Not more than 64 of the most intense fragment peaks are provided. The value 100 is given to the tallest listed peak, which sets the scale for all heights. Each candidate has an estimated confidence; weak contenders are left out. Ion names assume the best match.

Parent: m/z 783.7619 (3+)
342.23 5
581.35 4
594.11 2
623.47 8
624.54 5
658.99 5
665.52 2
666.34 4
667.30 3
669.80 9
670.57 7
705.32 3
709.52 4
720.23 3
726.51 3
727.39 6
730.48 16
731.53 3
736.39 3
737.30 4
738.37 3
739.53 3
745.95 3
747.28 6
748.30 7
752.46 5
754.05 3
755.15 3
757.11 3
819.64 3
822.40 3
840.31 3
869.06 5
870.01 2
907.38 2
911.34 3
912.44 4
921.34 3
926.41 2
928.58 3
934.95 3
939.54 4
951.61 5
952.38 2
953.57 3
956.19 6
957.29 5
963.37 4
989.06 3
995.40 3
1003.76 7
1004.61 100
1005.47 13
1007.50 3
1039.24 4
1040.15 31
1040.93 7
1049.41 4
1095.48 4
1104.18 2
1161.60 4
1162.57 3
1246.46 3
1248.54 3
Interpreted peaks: y16++ at 956.19, y17++ +P at 1004.61, y18++ +A at 1040.15, y19++ +Q at 1104.18, b4 at 342.23, y8-H2O at 939.54, y19-H2O+++ at 730.48
Match: AAQAPSSFQLLYDLK(+8)LPVEDK(+8)
How sure: 99%
Mods: a heavy SILAC label on K15 and a heavy SILAC label on K21
Intensity explained: 42%
Cleavages seen: 4 of 20
Source protein: C-1-tetrahydrofolate synthase, cytoplasmic (MTHFD1, P11586)
Location: 805-825
Organism: Homo sapiens
Stretches of unproven order: S6-K21

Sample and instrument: Material from Homo sapiens was analysed. The sample: strain: RPE-1; material: cell lysate; extract: GFP nanotrap immunoprecipitation; silac channels: GFP (light), GFP-SNX3 (medium), GFP-SNX12 (heavy). Proteins were cut into peptides with trypsin. Which instrument and fragmentation? LTQ Orbitrap Velos and CID. Low-resolution MS/MS; allow 0.5 m/z on fragment masses.